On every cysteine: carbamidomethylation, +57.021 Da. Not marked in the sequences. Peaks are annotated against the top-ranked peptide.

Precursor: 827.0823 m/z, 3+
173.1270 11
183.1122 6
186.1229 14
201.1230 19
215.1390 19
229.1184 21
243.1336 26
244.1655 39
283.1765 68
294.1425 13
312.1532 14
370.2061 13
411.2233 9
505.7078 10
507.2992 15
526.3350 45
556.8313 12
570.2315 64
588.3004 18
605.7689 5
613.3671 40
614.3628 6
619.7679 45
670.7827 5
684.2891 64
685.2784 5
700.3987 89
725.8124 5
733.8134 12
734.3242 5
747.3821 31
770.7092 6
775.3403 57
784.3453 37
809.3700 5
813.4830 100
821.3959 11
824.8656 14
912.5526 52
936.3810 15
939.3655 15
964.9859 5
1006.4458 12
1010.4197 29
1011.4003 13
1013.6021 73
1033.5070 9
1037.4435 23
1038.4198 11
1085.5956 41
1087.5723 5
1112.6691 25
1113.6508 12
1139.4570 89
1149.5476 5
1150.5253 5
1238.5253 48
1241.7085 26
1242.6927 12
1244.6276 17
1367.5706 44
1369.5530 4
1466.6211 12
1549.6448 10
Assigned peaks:
  244.17 y2
  526.34 y5
  613.37 y6
  700.40 y7
  813.48 y8
  912.55 y9
  1013.60 y10
  507.30 y10^2
  1112.67 y11
  556.83 y11^2
  1241.71 y12
  964.99 y19^2
  1033.51 y20^2
  939.37 b9
  1010.42 b10
  505.71 b10^2
  1139.46 b11
  570.23 b11^2
  1238.53 b12
  619.77 b12^2
  1367.57 b13
  684.29 b13^2
  1466.62 b14
  733.81 b14^2
  784.35 b15^2
  775.34 b15-H2O^2
  824.87 b16-H2O^2
  821.40 prec-NH3^3
  173.13 int. VT-CO
  183.11 int. VT-H2O
  186.12 int. GK
  201.12 int. VT
  229.12 int. EV
  283.18 int. PGK
  370.21 int. SPGK
Best candidate: AVNEHGSDEAEVEVTVLSSPGKPK
P(correct): 0.99
Could also be: -
Modifications: none; Theoretical neutral mass: 2478.2238 Da; Precursor error: +0.5 ppm; Matched intensity: 78%; Protein's organism: Psylliodes chrysocephalus; Observed mass: 2478.225 Da

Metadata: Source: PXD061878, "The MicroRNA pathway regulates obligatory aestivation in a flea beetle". Sample organism: Psylliodes chrysocephalus. Sample conditions: material: whole body, adult females (pool of 4). The protease used was trypsin. Run on Q Exactive, fragmented with HCD.